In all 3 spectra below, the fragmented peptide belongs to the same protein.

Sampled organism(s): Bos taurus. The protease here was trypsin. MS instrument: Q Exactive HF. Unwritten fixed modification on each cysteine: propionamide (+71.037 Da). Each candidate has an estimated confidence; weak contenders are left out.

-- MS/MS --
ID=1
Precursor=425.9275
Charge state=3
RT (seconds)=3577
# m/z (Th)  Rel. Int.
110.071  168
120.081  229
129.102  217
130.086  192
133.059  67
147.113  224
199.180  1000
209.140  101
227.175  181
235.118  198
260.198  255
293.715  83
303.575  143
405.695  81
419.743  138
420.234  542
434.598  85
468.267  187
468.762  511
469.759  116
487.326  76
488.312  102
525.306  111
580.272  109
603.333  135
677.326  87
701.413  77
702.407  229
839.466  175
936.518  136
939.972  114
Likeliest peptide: LILPHVDVQ[+0.9840]LK
Match probability: 95%
Annotated peaks: 199.180 a2, 420.234 y7^2, 468.762 y8^2, 260.198 y2, 702.407 y6, 147.113 y1, 129.102 y1-H2O, 235.118 int(PH), 130.086 y1-NH3, 227.175 b2, 839.466 y7, 110.071 H immonium, 936.518 y8, 603.333 y5, 525.306 y9^2, 488.312 y4, 677.326 int(PHVDVQ[+0.9840])

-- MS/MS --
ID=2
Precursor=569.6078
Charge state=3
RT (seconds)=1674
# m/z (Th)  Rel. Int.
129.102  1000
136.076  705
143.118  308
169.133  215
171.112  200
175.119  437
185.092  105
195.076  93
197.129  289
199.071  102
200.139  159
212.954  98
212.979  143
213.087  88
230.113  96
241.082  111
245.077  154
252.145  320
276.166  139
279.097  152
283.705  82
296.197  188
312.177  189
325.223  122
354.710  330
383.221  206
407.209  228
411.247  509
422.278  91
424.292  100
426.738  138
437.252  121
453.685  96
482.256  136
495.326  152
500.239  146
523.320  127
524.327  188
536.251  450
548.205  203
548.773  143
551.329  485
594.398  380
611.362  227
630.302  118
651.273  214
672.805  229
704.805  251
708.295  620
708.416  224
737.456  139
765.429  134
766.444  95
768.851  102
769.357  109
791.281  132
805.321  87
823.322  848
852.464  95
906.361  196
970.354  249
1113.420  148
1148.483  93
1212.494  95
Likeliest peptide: VAKPVVE[+14.0157]M[+15.9949]DGDEMTR
Match probability: 90%
Annotated peaks: 823.322 y7, 708.295 y6, 536.251 y4, 175.119 y1, 594.398 b6, 143.118 a2, 704.805 y12^2, 970.354 y8, 672.805 y12-CH4SO^2, 407.209 y3, 651.273 y5, 548.205 y9-H2O^2, 171.112 b2, 906.361 y8-CH4SO, 296.197 int(PVV), 495.326 b5, 1113.420 y9, 276.166 y2, 737.456 b7, 325.223 int(KPV), 769.357 y13^2 M+1, 768.851 y13^2, 424.292 int(KPVV), 1212.494 y10, 1148.483 y10-CH4SO, 805.321 y7-H2O

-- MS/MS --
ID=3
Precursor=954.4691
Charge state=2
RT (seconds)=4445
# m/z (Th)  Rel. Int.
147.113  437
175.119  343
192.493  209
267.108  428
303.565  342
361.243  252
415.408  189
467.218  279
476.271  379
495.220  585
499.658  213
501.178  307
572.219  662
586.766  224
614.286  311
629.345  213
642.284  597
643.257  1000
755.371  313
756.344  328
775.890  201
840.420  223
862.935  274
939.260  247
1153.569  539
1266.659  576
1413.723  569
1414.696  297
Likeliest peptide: LN[+0.9840]EHFLNTSDFLDTIK
Match probability: 95%
Annotated peaks: 642.284 b5, 495.220 b4, 1266.659 y11, 1413.723 y12, 1153.569 y10, 147.113 y1, 267.108 int(EH), 476.271 y4, 755.371 b6, 361.243 y3, 586.766 b10^2, 840.420 y14^2, 775.890 y13^2

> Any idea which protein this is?
Isocitrate dehydrogenase [NADP], mitochondrial (IDH2, Q04467).

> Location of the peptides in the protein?
VAKPVVEMDGDEMTR (46-60), LILPHVDVQLK (70-80), LNEHFLNTSDFLDTIK (427-442).

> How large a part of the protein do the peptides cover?
Sequence coverage is 9% (42 of 452 residues).